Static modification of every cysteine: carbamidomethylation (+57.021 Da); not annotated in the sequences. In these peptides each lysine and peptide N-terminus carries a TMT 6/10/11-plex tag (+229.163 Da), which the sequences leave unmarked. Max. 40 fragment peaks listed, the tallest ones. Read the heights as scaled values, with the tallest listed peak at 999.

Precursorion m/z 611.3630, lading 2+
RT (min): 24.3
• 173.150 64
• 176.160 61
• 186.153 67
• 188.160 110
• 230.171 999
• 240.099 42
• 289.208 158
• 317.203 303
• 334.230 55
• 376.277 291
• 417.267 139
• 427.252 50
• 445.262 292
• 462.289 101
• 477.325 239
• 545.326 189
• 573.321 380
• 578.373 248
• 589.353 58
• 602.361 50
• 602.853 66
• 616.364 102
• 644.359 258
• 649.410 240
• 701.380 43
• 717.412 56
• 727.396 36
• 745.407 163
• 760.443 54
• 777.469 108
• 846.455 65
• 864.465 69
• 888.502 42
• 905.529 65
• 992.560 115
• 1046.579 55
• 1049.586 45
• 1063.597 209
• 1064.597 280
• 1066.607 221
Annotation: [(230.171, "cleaved tag"), (289.208, "a1"), (317.203, "b1"), (376.277, "y1"), (417.267, "a2"), (427.252, "b2-H2O"), (445.262, "b2"), (477.325, "y2"), (545.326, "a3"), (573.321, "b3"), (578.373, "y3"), (602.361, "p-H2O 2+"), (602.853, "p-NH3 2+"), (616.364, "a4"), (644.359, "b4"), (649.410, "y4"), (717.412, "a5"), (727.396, "b5-H2O"), (745.407, "b5"), (760.443, "y5-NH3"), (777.469, "y5"), (846.455, "b6"), (888.502, "y6-NH3"), (905.529, "y6")]
What it could be:
1. SQQATTK [very strong]
Mods: only the fixed ones
Formula: C46[13C]8H94N12[15N]2O17
Calculated mass: 1220.7130 Da
Precursor mass error: -1.3 ppm

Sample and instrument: Taxonomy: Mus musculus. Hippocampus lysis, trypsin digestion, TMT 10-plex labelling, pooling, C18 cleanup, sequential TiO2/Fe-NTA phosphoenrichment (flow-through for total proteome), high-pH reversed-phase fractionation; DDA on Orbitrap Eclipse with HCD MS2 or SPS MS3. The peptides result from digestion with trypsin. The mass spectrometer used was Orbitrap Eclipse, with HCD as the fragmentation method.